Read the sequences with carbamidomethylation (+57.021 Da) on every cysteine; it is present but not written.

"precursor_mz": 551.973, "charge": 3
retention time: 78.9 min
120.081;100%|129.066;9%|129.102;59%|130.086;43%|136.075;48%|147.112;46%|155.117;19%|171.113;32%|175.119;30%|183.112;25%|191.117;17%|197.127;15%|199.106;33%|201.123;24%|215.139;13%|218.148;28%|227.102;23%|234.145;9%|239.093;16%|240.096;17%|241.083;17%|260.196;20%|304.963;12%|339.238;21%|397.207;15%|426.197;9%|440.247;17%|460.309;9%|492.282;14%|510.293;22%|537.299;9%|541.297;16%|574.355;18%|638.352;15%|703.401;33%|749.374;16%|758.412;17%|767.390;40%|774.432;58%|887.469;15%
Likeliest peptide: TPPTLQELAENSLLK (99%)
Explained intensity: 58% | Bond coverage: 11 of 14 | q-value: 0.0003 | Source protein: Preferentially expressed antigen in melanoma-like protein 1 (Pramel1, Q99MW3) | Taxon: Mus musculus | Precursor neutral mass: 1652.897 Da
Matched peaks: y1-H2O (129.102); y1-NH3 (130.086); y1 (147.112); a2 (171.113); int. SL-H2O (183.112); int. TL-H2O (197.127); b2 (199.106); int. SL (201.123); int. TL (215.139); y2 (260.196); b4 (397.207); int. PTLQ (440.247); y4 (460.309); b5-H2O (492.282); b5 (510.293); int. PPTLQ (537.299); y5 (574.355); b6 (638.352); y6 (703.401); b7-H2O (749.374); b7 (767.390); y7 (774.432)

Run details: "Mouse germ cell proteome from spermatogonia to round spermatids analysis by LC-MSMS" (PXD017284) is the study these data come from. The sample was prepared from Mus musculus. Sample details: material: male germ cells; fraction: fraction 3. Digestion: trypsin. Recorded with HCD fragmentation (instrument: Q Exactive HF).